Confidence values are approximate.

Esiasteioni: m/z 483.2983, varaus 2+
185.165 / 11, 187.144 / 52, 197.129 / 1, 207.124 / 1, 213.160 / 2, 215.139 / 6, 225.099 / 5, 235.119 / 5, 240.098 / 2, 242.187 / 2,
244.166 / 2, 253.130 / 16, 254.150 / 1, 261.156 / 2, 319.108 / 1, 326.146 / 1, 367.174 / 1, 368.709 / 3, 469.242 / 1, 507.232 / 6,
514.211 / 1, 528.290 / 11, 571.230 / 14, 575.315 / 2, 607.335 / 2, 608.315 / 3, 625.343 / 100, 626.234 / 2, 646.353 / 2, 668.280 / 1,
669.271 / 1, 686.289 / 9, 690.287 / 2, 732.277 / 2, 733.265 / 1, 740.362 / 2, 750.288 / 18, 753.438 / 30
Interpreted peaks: 528.29: y5 | 625.34: y6 +P | 753.44: y7 +K | 213.16: b2 +VI | 608.32: y6-NH3 | 368.71: y7-NH3 2+ | 185.17: a2 | 242.19: internal IK
Call: VIKPPGQAR, strong, 90%
Mods: none
Formula: C43H76N14O11
Calculated mass: 964.5818 Da
Bond coverage: 3 of 8
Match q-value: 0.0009
Protein match: DNA-directed RNA polymerase I subunit RPA135 (RPA135, P22138)
Protein's organism: Saccharomyces cerevisiae
Measured neutral mass: 964.582 Da

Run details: The sample derives from Saccharomyces cerevisiae. Sample conditions: material: affinity pull-down eluate. Peptides were produced with trypsin as the protease. Spectra from Orbitrap Fusion Lumos. Note that fragments of known charge are reported as if singly charged.